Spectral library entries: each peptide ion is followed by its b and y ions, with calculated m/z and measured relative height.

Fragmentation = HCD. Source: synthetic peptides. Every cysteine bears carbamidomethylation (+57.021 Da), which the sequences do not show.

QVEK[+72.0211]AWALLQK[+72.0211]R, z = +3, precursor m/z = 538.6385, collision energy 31
175.119 | 2458 "y1"
228.134 | 439 "b2"
252.150 | 457 "y3 2+"
279.150 | 370 "b4 2+"
308.692 | 655 "y4 2+"
314.669 | 288 "b5 2+"
357.177 | 1108 "b3"
365.235 | 73 "y5 2+"
375.235 | 2632 "y2"
400.753 | 77 "y6 2+"
407.708 | 599 "b6 2+"
443.227 | 226 "b7 2+"
499.769 | 140 "b8 2+"
503.294 | 8637 "y3"
556.311 | 166 "b9 2+"
557.293 | 1362 "b4"
616.378 | 9999 "y4"
620.340 | 637 "b10 2+"
628.330 | 2423 "b5"
720.398 | 39 "b11 2+"
729.462 | 7284 "y5"
800.499 | 2459 "y6"
814.409 | 608 "b6"
885.446 | 1694 "b7"
986.578 | 272 "y7"
998.531 | 217 "b8"
1111.615 | 147 "b9"

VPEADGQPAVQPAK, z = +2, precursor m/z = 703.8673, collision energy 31
147.113 | 9999 "y1"
197.128 | 1014 "b2"
218.150 | 743 "y2"
315.203 | 1636 "y3"
326.171 | 342 "b3"
397.208 | 644 "b4"
512.235 | 331 "b5"
654.333 | 455 "y13 2+"
710.420 | 627 "y7"
794.368 | 38 "b8"
865.405 | 312 "b9"
895.500 | 459 "y9"
964.473 | 58 "b10"
1010.527 | 231 "y10"
1081.564 | 267 "y11"
1092.532 | 462 "b11"
1189.585 | 66 "b12"
1210.606 | 34 "y12"

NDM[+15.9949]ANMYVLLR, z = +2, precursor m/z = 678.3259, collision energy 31
175.119 | 9730 "y1"
230.077 | 3396 "b2"
288.203 | 3408 "y2"
377.113 | 3584 "b3"
401.287 | 5439 "y3"
448.150 | 1171 "b4"
500.355 | 4292 "y4"
562.193 | 534 "b5"
563.791 | 92 "y9 2+"
621.305 | 1389 "y10 2+"
663.419 | 9359 "y5"
693.233 | 286 "b6"
794.459 | 5380 "y6"
908.502 | 9384 "y7"
979.539 | 9999 "y8"
1126.575 | 1268 "y9"

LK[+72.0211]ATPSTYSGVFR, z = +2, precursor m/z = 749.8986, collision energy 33
175.119 | 730 "y1"
314.207 | 3884 "b2"
322.187 | 206 "y2"
385.245 | 2347 "b3"
386.216 | 117 "b7 2+"
421.256 | 87 "y3"
478.277 | 126 "y4"
486.292 | 497 "b4"
507.256 | 319 "y9 2+"
557.780 | 124 "y10 2+"
565.309 | 390 "y5"
728.373 | 459 "y6"
829.420 | 395 "y7"
916.452 | 622 "y8"
1013.505 | 9999 "y9"
1114.553 | 2846 "y10"
1185.590 | 7201 "y11"
1385.706 | 137 "y12"

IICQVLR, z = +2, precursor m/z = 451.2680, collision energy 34
175.119 | 1697 "y1"
227.175 | 562 "b2"
288.203 | 555 "y2"
338.184 | 298 "y5 2+"
387.206 | 94 "b3"
387.271 | 820 "y3"
515.330 | 1492 "y4"
675.361 | 9999 "y5"
788.445 | 2780 "y6"